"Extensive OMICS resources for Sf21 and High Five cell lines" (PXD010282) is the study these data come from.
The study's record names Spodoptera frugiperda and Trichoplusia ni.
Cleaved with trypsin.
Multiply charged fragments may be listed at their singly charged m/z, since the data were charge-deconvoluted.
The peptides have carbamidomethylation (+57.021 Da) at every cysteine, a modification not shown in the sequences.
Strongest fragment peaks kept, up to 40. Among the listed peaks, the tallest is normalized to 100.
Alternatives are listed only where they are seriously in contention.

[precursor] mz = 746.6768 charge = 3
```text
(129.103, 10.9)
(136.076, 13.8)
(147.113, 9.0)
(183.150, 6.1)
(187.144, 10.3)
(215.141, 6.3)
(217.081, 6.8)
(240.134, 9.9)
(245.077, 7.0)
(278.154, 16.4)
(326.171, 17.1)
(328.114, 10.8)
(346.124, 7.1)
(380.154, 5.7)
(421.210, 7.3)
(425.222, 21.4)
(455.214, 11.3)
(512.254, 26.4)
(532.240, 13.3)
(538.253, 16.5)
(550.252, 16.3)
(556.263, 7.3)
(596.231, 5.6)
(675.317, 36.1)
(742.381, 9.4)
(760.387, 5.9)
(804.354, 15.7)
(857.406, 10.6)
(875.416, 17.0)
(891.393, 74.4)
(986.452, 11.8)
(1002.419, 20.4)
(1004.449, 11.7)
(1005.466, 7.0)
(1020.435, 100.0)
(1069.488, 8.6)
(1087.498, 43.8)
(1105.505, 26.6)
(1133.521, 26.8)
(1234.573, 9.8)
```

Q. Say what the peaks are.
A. 147.113 is y1, 278.154 is y2, 425.222 is y3, 512.254 is y4, 675.317 is y5, 804.354 is y6, 891.393 is y7, 1020.435 is y8, 1133.521 is y9, 1234.573 is y10, 421.210 is b3, 550.252 is b4, 760.387 is b6, 875.416 is b7, 1004.449 is b8, 1105.505 is b9, 129.103 is y1-H2O, 1002.419 is y8-H2O, 240.134 is b2-H2O, 532.240 is b4-H2O, 742.381 is b6-H2O, 857.406 is b7-H2O, 986.452 is b8-H2O, 1087.498 is b9-H2O, 187.144 is TI-CO internal, 215.141 is TI internal, 217.081 is ES internal, 245.077 is DE internal, 326.171 is PLD internal, 328.114 is DET-H2O internal, 346.124 is DET internal, 455.214 is EPLD internal, 556.263 is PLDET internal, 136.076 is Y immonium

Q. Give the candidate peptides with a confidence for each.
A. EKYEPLDETIESEYSFMK
Estimated confidence: 99%
Competing matches: none

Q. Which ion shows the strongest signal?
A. m/z 1020.435 = y8; the last 8 residues (ESEYSFMK), charge 1+.

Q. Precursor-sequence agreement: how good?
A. The m/z should be 746.6768 in theory, so the error is 0.0 ppm.

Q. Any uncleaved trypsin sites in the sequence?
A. 1 in total, after K2.